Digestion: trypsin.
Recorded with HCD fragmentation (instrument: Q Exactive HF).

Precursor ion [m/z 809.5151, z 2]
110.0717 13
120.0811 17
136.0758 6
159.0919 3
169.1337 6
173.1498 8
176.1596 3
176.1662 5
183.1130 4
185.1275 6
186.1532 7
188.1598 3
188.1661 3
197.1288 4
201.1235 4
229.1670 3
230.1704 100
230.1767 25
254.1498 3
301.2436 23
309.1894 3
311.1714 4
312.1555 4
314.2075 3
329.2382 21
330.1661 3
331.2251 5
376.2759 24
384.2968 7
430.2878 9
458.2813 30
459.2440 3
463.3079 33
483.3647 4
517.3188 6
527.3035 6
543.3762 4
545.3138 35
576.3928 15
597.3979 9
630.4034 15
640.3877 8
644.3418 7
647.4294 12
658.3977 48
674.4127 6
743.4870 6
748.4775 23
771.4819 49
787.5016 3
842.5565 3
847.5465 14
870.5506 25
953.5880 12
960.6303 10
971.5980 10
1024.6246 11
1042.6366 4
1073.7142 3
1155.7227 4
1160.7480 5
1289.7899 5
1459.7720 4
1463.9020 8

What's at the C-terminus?
K (lysine).

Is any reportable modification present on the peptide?
Yes, it carries a TMT 6/10/11-plex tag on the N-terminus and a TMT 6/10/11-plex tag on K11.

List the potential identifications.
1) [+229.1629]-VESLLVTAISK[+229.1629], 99%

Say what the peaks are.
183.11	SL-H2O internal
185.13	AI internal
201.12	SL internal
230.17	intact tag
301.24	a(1)
312.16	ESL-H2O internal
314.21	SLL internal
329.24	b(1)
330.17	ESL internal
376.28	y(1)
430.29	a(2)
458.28	b(2)
463.31	y(2)
517.32	a(3)
527.30	b(3)-H2O
545.31	b(3)
576.39	y(3)
630.40	y(4)-NH3
640.39	b(4)-H2O
647.43	y(4)
658.40	b(4)
743.49	a(5)
748.48	y(5)
771.48	b(5)
842.56	a(6)
847.55	y(6)
870.55	b(6)
953.59	b(7)-H2O
960.63	y(7)
971.60	b(7)
1024.62	b(8)-H2O
1042.64	b(8)
1073.71	y(8)
1155.72	b(9)
1160.75	y(9)
1289.79	y(10)

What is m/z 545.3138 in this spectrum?
m/z 545.3138, ion b(3), the first 3 residues (VES), charge 1+.

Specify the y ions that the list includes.
y1, y2, y3, y4, y5, y6, y7, y8, y9 and y10.

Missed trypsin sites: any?
Zero missed sites.

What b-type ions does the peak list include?
b1, b2, b3, b4, b5, b6, b7, b8 and b9.